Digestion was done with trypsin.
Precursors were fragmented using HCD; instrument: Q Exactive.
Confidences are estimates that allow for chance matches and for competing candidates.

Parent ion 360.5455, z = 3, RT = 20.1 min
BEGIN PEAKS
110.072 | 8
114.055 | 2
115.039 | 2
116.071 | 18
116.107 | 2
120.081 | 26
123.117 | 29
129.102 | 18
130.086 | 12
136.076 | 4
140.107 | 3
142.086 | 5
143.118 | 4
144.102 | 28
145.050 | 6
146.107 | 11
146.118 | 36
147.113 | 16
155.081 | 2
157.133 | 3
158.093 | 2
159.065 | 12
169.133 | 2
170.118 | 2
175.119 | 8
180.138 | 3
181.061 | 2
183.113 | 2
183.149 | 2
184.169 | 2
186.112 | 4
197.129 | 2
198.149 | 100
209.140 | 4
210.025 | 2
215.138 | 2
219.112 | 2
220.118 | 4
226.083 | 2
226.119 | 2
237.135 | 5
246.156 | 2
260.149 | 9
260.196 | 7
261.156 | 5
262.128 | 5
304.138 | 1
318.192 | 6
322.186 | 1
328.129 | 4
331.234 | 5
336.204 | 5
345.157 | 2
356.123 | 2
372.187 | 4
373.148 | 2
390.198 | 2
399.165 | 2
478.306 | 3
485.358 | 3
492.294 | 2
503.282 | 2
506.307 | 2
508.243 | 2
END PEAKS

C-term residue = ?
K = lysine.

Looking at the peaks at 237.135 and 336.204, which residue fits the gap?
A gap of 99.069 fits valine (V), residue mass 99.068.

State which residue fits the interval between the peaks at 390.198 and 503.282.
The separation is 113.084, consistent with leucine or isoleucine (L/I) at residue mass 113.084.

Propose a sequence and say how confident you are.
HVVLGAIENK 99%

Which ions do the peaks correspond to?
y1-H2O+ = 129.10, y1+ = 147.11, y1-NH3+ = 130.09, imm. H = 110.07, b3-H2O+ = 318.19, y2+ = 261.16, b2+ = 237.14, b3+ = 336.20, y3-H2O+ = 372.19, a2+ = 209.14, y3+ = 390.20, y4+ = 503.28, b5+ = 506.31

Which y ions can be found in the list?
y1, y2, y3 and y4.

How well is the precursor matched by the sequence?
From the calculated m/z, 360.5451, an error of +1.1 ppm follows.

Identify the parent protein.
N-alpha-acetyltransferase 10 (NAA10, P41227), residues 170 to 179.

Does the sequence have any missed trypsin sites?
There are none.